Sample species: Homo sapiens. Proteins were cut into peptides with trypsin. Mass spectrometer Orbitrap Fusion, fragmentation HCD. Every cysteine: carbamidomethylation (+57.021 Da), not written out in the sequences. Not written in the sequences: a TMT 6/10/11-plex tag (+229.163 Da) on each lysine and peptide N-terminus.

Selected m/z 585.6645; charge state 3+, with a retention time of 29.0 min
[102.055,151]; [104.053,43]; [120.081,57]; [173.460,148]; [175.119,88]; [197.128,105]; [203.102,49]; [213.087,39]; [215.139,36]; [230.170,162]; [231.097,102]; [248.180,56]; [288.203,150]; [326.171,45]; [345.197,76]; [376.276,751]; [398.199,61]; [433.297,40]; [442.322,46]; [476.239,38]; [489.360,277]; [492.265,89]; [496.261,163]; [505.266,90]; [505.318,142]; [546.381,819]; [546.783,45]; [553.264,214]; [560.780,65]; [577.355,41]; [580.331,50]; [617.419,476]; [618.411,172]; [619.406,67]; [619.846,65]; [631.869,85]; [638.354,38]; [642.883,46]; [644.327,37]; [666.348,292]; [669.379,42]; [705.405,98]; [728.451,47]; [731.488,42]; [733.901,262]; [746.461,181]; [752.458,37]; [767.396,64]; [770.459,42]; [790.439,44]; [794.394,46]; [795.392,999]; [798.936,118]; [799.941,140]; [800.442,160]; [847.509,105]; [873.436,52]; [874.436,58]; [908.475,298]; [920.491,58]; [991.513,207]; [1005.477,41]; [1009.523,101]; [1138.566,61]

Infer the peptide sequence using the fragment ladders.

The precursor's neutral mass is 1753.972 Da, given m/z 585.6645 and charge 3+.

Start at 19.018 (water plus a proton) and follow the y series from the C-terminus:
y1 376.276: +357.258 = K(+229.16)
y2 489.360: +113.084 = L/I
y3 546.381: +57.021 = G
y4 617.419: +71.038 = A
y5 746.461: +129.042 = E
y6 847.509: +101.048 = T
What is left from the last y ion to MH+: 907.47 = an unresolved gap

b ladder, starting at 1.007 for a proton, read from the N-terminus:
b2 553.264: +552.257 = a gap (could be C(+57.02) + Y, after taking off the terminal +229.16, in either order)
b3 666.348: +113.084 = L/I
b4 795.392: +129.044 = E
b5 908.475: +113.083 = L/I
b6 1009.523: +101.048 = T
b7 1138.566: +129.043 = E

Together the steps give [552.257 Da]LELTEAGLK, with each open stretch written as its mass. Any L could be I.

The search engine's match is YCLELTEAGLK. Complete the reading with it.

552.257 Da is (+229.16)-YC(+57.02), whose residues add up to 552.257.
Total: 1753.969 Da calculated, 1753.972 Da from the precursor.

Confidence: 99%
Peak annotations:
376.28  y1
489.36  y2
546.38  y3
617.42  y4
746.46  y5
847.51  y6
553.26  b2
666.35  b3
795.39  b4
908.48  b5
1009.52  b6
1138.57  b7
728.45  y5-H2O
991.51  b6-H2O
638.35  a3
767.40  a4
197.13  int LT-H2O
203.10  int TE-CO
213.09  int TE-H2O
215.14  int LT
231.10  int TE
102.06  E immonium
230.17  cleaved tag